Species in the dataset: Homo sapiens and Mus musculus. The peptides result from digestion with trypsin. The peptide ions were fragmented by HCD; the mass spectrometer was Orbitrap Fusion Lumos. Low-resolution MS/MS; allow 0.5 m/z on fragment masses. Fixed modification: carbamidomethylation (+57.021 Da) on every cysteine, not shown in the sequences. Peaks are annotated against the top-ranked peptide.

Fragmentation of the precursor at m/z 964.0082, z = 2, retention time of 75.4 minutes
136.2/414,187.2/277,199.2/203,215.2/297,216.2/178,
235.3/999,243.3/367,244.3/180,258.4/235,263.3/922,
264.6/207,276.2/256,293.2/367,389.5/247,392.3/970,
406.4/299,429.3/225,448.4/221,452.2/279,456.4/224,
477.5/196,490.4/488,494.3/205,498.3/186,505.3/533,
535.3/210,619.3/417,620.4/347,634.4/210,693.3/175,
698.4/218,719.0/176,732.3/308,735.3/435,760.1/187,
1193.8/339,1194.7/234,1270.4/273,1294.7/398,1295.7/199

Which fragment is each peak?
y2+ +EK 276.2 | y3+ +I 389.5 | y4+ +T 490.4 | y5+ +E 619.3 | y6+ +L 732.3 | b2+ +VY 263.3 | b3+ +E 392.3 | b4+ +L 505.3 | b5+ +E 634.4 | b6+ +T 735.3 | a2+ 235.3 | a4+ 477.5 | imm. Y 136.2

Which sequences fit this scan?
VYELETGKQFLETIEK
Confidence in the match: confident, 99%
Other possibilities: none

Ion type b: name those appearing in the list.
b2, b3, b4, b5 and b6.

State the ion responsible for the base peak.
The peak at m/z 235.3 is the ion a2+, which here means the first 2 residues (VY), charge 1+, minus CO.

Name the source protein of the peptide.
Phosducin (PDC, P20941, Homo sapiens), residues 114 to 129.